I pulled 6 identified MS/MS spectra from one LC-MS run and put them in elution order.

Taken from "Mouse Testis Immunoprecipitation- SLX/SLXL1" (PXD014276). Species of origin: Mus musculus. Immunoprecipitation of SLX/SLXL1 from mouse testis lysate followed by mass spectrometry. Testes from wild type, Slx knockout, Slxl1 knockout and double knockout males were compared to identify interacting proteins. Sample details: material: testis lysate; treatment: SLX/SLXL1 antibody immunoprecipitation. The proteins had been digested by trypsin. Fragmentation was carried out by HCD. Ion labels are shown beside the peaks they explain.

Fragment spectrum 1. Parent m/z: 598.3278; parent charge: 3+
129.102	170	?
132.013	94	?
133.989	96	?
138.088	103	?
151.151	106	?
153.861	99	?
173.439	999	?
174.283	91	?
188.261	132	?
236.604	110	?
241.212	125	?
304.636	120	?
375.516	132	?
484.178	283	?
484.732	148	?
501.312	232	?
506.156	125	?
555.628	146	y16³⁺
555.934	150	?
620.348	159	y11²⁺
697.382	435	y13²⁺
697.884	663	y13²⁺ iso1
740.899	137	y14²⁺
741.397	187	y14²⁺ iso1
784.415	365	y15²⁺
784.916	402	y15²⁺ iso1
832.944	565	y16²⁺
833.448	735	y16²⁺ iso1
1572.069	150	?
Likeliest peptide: KPSSPGPAAAVLEEQRR [0.90]

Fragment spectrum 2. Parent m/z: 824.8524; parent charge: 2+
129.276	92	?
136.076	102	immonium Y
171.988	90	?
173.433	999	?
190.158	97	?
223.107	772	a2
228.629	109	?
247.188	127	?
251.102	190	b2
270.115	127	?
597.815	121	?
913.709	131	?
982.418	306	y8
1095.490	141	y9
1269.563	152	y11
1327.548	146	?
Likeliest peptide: SYESSIDENEGYQK [0.90]

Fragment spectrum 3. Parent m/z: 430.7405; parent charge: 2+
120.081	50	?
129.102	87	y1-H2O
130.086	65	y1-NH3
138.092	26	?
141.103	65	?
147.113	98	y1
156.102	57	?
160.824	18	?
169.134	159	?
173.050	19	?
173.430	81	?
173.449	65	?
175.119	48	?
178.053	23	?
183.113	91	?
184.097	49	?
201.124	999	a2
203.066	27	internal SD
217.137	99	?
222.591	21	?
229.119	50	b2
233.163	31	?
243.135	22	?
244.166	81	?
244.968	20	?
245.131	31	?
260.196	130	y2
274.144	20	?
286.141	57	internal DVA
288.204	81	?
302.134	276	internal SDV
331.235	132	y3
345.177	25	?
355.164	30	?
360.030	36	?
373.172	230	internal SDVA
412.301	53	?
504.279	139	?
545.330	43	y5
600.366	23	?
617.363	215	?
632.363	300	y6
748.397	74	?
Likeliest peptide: DLSDVALK [0.95]

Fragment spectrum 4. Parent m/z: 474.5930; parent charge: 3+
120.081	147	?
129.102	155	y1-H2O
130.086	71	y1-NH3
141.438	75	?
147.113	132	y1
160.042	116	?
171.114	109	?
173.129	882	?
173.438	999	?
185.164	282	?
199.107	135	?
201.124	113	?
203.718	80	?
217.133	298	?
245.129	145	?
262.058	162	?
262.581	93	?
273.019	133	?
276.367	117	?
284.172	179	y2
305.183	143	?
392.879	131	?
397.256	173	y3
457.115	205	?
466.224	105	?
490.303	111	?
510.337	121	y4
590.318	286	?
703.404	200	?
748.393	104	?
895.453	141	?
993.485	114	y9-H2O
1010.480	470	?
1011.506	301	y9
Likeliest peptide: IPTVGEADELLHK [0.90]

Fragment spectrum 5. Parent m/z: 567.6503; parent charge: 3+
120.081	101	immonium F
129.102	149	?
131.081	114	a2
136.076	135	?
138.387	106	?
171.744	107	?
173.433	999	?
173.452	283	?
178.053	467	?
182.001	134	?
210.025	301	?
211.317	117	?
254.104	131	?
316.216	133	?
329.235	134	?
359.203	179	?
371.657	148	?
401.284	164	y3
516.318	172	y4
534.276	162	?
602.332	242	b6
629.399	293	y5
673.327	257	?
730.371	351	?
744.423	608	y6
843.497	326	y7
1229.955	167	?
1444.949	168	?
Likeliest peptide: SAKPAFAGQVDLDLLR [0.90]

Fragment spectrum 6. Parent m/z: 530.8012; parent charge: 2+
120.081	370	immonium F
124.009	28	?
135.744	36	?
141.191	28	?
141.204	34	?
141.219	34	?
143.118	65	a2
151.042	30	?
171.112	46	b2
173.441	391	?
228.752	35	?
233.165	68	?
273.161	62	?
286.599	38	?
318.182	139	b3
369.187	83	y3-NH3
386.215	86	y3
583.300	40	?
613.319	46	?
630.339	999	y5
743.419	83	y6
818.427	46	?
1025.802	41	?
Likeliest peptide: GLFIPFPNR [0.99]